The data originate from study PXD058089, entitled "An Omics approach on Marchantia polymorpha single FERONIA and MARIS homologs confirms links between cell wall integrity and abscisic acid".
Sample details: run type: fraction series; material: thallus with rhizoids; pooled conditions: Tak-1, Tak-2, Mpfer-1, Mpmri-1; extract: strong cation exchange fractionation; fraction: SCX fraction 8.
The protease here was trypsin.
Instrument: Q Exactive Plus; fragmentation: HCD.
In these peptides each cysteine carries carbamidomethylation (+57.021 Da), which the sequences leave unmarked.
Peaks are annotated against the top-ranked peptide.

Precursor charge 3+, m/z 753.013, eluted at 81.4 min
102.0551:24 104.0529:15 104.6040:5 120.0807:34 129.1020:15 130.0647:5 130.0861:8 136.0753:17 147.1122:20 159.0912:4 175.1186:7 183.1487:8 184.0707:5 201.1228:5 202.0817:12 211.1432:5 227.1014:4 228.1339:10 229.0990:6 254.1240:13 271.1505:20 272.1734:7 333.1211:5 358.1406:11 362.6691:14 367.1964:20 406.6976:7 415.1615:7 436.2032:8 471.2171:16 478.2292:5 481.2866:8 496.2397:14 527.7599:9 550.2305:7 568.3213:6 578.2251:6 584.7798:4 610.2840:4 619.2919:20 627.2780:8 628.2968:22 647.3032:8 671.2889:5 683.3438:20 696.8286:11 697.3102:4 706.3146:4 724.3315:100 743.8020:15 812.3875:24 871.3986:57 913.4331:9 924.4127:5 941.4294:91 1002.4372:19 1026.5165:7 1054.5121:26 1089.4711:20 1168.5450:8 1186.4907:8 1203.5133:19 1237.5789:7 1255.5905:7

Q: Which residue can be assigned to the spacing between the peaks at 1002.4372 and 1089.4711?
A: The spacing of 87.0339 matches serine (S), whose residue mass is 87.0320.

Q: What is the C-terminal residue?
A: K, that is, lysine.

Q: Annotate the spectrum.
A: y1 (147.1122), y3 (367.1964), y4 (496.2397), y5 (627.2780), y6 (724.3315), y6^2+ (362.6691), y7 (871.3986), y7^2+ (436.2032), y8 (1002.4372), y9 (1089.4711), y10 (1203.5133), b2 (271.1505), b4 (481.2866), b5 (568.3213), b6 (683.3438), b7 (812.3875), b7^2+ (406.6976), b8 (941.4294), b8^2+ (471.2171), b9 (1054.5121), b9^2+ (527.7599), b10 (1168.5450), b10^2+ (584.7798), b11 (1255.5905), b11^2+ (628.2968), y1-18 (129.1020), y1-17 (130.0861), y4-18 (478.2292), y6-18 (706.3146), y10-17 (1186.4907), b2-17 (254.1240), b11-18 (1237.5789), b11-18^2+ (619.2919), a8 (913.4331), a9 (1026.5165), PL-28 internal (183.1487), NS-18 internal (184.0707), LS internal (201.1228), NS internal (202.0817), PL internal (211.1432), LN internal (228.1339), PM internal (229.0990), NSM internal (333.1211), PME internal (358.1406), PMEG internal (415.1615), PMEGY internal (578.2251), PLSDEE internal (671.2889), imm. E (102.0551), imm. M (104.0529), imm. F (120.0807), imm. Y (136.0753)

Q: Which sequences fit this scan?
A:
1) NRPLSDEELNSMFPMEGYK - 0.99

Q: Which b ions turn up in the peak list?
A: b2, b4, b5, b6, b7, b8, b9, b10 and b11.

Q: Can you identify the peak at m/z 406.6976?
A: That peak, m/z 406.6976, is b7^2+: the first 7 residues (NRPLSDE), charge 2+.

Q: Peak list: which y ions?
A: y1, y3, y4, y5, y6, y7, y8, y9 and y10.

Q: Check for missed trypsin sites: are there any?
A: None present.